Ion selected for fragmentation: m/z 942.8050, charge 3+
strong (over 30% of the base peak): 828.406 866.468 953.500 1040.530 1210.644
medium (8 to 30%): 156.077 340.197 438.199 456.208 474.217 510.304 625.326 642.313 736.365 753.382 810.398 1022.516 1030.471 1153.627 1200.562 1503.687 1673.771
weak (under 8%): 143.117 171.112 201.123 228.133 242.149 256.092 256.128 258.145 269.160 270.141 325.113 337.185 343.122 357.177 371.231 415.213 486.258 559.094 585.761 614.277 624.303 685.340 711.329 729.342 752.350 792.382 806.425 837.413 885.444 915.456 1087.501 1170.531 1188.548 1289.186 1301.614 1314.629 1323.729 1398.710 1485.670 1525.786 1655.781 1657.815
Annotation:
internal LG-CO	143.117
y1+	156.077
internal LG	171.112
internal SL	201.123
internal LQ	242.149
b3-H2O+	256.092
internal SPA	256.128
internal GSL	258.145
y2+	269.160
y3+	340.197
internal LQD	357.177
internal LGIS	371.231
b5-H2O+	456.208
b5+	474.217
y5+	510.304
b7-H2O+	624.303
y6+	625.326
b7+	642.313
b8-H2O+	711.329
b8+	729.342
y7-NH3+	736.365
y7+	753.382
b9-H2O+	810.398
b9+	828.406
y8+	866.468
b10+	885.444
y9+	953.500
y10-H2O+	1022.516
y10+	1040.530
b12+	1087.501
y11+	1153.627
b13-H2O+	1170.531
b13+	1188.548
y12+	1210.644
b14+	1301.614
y13+	1323.729
b16-H2O+	1485.670
b16+	1503.687
y15+	1525.786
b18-H2O+	1655.781
b18+	1673.771
Suggested sequence: EGSLSPASVGSDTLSDLGISSLQDGLALH
Match probability: 98%
Modified residues: none
Calculated monoisotopic mass: 2825.3931 Da
Error: +0.0 ppm
Matched intensity: 85%
Backbone bonds with an ion: 20 of 28
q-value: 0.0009
Order not fixed by the main ion series: E1-S5, P6-A7, S11-D12, S15-D16, G25-L26

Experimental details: The specimen is from Homo sapiens. The peptides result from digestion with trypsin. The data come from Q Exactive. The software merged each recognised isotope cluster into one peak at charge 1.